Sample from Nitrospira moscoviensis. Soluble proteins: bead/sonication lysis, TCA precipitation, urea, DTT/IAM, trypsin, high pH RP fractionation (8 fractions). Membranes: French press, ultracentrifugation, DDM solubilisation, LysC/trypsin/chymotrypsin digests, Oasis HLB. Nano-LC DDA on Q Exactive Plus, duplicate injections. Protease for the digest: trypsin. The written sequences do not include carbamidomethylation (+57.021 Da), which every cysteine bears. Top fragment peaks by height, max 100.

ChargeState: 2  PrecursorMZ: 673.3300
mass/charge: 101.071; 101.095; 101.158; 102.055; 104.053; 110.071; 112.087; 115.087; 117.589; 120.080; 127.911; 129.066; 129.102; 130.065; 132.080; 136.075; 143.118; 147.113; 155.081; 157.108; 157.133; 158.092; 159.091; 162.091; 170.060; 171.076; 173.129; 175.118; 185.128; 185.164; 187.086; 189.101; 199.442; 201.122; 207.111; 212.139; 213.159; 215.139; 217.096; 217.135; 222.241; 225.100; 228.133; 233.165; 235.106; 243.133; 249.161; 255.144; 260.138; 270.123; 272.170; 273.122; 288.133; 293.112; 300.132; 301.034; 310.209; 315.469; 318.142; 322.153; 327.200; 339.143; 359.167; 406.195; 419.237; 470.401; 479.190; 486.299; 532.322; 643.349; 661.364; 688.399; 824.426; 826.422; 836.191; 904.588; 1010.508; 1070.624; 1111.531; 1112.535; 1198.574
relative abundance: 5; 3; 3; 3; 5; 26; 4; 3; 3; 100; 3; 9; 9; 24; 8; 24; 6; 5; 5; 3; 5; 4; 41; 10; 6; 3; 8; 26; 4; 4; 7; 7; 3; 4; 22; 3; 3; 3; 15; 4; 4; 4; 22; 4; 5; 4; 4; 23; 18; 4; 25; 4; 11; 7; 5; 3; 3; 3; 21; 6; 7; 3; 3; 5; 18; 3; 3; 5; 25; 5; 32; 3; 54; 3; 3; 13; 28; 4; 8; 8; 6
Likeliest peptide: FSTWYELFPR - 0.99
Mods: none
Elemental formula: C67H88N14O16
Intensity explained: 64%
Taxon: Nitrospira moscoviensis
Measured neutral mass: 1344.645 Da
Order taken from the database: none
What each peak is:
- immonium E, 102.055
- immonium R-NH3, 112.087
- immonium F, 120.080
- immonium Y, 136.075
- y1-H2O+, 157.108
- y1-NH3+, 158.092
- immonium W, 159.091
- y1+, 175.118
- a2+, 207.111
- internal EL-CO, 215.139
- b2-H2O+, 217.096
- b2+, 235.106
- internal EL, 243.133
- y2-NH3+, 255.144
- internal TW-CO, 260.138
- internal TW-H2O, 270.123
- y2+, 272.170
- internal TW, 288.133
- internal YE, 293.112
- b3-H2O+, 318.142
- internal YEL, 406.195
- y3+, 419.237
- internal WYE, 479.190
- y4+, 532.322
- y5-H2O+, 643.349
- y5+, 661.364
- y6+, 824.426
- y7+, 1010.508
- y9+, 1198.574